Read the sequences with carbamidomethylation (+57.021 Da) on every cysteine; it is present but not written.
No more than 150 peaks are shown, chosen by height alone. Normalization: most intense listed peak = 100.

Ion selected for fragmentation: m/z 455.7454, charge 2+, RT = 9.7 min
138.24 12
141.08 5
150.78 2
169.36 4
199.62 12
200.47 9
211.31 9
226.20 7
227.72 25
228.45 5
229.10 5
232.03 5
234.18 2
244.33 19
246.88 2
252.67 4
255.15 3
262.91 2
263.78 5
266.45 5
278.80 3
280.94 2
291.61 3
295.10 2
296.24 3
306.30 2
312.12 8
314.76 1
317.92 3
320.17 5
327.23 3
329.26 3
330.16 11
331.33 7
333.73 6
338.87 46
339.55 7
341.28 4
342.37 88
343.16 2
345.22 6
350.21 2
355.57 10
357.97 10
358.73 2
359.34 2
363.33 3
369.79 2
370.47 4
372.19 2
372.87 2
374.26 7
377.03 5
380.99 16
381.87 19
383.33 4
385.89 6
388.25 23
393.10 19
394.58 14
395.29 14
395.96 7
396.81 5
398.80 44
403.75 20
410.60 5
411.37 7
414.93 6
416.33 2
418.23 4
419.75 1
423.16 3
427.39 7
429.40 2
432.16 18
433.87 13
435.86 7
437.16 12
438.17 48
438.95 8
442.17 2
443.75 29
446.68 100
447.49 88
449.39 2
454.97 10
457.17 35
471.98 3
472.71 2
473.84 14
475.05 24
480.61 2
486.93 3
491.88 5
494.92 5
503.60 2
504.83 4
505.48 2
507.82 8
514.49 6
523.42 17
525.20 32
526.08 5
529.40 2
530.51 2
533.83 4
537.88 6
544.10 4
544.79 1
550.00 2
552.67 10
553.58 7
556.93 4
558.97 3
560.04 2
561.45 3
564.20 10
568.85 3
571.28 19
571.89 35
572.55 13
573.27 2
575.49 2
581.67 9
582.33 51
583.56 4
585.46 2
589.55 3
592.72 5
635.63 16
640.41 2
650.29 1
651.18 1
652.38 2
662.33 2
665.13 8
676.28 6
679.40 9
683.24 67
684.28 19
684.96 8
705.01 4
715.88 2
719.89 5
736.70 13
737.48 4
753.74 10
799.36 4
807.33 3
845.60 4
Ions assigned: y2 +GR 232.03; y4 +GV 388.25; y5 +H 525.20; y6 +G 582.33; y7 +T 683.24; y7++ 342.37; y8++ +L 398.80; b3 +NLT 329.26; b5 +GH 523.42; b7 +GV 679.40; b3-NH3 312.12; b7-NH3 662.33; parent-H2O++ 446.68; y5 iso1 526.08; y7 iso1 684.28
Hits: {"NLTGHGVGR": 0.99}
Modified residues: none
Elemental formula: C37H63N15O12
Calculated monoisotopic mass: 909.4781 Da
Error: -2.0 ppm
Bonds covered: 6 of 8
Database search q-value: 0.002
Protein match: Methionine aminopeptidase (map, A0A2T5IC76)

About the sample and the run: This one is from Trichococcus patagoniensis. The protein sample was treated with trypsin for digestion. Fragmentation by CID; spectra measured on LTQ Orbitrap. MS2 resolution: low (0.5 m/z tolerance).